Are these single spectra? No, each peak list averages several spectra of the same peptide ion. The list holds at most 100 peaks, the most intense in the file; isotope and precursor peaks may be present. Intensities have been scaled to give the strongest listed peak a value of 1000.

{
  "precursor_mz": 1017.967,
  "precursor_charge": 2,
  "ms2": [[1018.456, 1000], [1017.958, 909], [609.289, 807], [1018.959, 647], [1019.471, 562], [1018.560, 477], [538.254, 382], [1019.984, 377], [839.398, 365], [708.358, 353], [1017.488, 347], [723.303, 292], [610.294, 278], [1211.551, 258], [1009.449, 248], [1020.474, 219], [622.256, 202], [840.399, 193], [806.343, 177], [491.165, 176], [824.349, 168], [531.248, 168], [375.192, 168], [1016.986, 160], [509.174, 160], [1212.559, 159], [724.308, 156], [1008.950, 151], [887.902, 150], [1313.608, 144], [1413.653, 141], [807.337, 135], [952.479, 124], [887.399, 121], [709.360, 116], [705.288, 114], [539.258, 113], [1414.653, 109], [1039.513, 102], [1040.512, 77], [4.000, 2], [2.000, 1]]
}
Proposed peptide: NFSC(cam)LTTGDSIMVAYNNK (confidence 0.99)
Matched intensity: 83%; Bond coverage: 12 of 17
Marked peaks:
- 375.192: y3
- 538.254: y4
- 609.289: y5
- 708.358: y6
- 839.398: y7
- 952.479: y8
- 1039.513: y9
- 1211.551: y11
- 1413.653: y13
- 887.399: y16++
- 509.174: b4
- 622.256: b5
- 723.303: b6
- 824.349: b7
- 491.165: b4-H2O
- 705.288: b6-H2O
- 806.343: b7-H2O
- 1008.950: precursor-H2O++
- 1017.958: precursor++
- 539.258: y4 isotope
- 610.294: y5 isotope
- 709.360: y6 isotope
- 724.308: b6 isotope
- 807.337: b7-H2O isotope
- 840.399: y7 isotope
- 887.902: y16++ isotope
- 1009.449: precursor-H2O++ isotope
- 1018.456: precursor++ isotope
- 1018.959: precursor++ 2nd isotope
- 1019.471: precursor++ 3rd isotope
- 1040.512: y9 isotope
- 1212.559: y11 isotope
- 1414.653: y13 isotope

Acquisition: The origin of the sample is Zea mays. These are CID spectra.